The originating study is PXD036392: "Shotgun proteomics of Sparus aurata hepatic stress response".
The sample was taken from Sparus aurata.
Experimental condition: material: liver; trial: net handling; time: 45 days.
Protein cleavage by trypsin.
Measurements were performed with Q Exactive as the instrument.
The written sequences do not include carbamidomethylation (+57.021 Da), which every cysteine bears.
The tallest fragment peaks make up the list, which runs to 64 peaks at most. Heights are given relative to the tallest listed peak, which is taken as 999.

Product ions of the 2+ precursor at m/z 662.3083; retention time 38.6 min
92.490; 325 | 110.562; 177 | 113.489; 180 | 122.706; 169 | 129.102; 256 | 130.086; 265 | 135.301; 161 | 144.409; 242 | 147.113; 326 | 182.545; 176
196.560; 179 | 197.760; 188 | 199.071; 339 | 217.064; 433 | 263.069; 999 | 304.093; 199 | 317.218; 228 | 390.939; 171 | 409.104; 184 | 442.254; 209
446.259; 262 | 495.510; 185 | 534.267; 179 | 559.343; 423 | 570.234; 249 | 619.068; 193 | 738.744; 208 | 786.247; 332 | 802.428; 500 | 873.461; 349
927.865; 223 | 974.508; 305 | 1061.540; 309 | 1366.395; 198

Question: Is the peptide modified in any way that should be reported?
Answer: Affirmative: oxidation on M1.

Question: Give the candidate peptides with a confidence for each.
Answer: M[Oxidation]DSTANEIEAVK
Confidence: almost certain

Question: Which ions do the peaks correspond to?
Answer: 147.113 -> y(1), 317.218 -> y(3), 446.259 -> y(4), 559.343 -> y(5), 802.428 -> y(7), 873.461 -> y(8), 974.508 -> y(9), 1061.540 -> y(10), 263.069 -> b(2), 129.102 -> y(1)-H2O, 130.086 -> y(1)-NH3, 199.071 -> b(2)-CH4SO

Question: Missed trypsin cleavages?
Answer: Zero.